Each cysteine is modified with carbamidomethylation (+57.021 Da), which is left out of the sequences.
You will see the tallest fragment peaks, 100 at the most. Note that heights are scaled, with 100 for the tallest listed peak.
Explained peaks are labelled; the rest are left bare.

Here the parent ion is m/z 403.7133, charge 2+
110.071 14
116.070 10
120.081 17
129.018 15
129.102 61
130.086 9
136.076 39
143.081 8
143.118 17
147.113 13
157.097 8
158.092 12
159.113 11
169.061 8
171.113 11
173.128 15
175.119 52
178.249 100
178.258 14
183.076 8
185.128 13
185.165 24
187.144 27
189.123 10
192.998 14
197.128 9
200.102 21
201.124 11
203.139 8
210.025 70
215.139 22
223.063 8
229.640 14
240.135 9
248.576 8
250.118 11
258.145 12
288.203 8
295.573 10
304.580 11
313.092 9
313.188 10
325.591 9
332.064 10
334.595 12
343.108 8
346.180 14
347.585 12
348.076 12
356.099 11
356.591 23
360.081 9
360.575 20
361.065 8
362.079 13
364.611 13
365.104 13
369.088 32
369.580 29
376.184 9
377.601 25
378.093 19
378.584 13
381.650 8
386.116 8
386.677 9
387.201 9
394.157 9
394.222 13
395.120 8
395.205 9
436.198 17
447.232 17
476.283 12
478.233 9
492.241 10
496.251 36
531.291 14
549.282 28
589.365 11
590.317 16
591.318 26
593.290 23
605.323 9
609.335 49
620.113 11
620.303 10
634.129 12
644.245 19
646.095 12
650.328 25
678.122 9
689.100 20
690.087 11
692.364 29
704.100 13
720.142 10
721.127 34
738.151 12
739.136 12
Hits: not identified

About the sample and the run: This one is from Homo sapiens. The protease used was trypsin. Instrument: Orbitrap Fusion Lumos (fragmentation by HCD).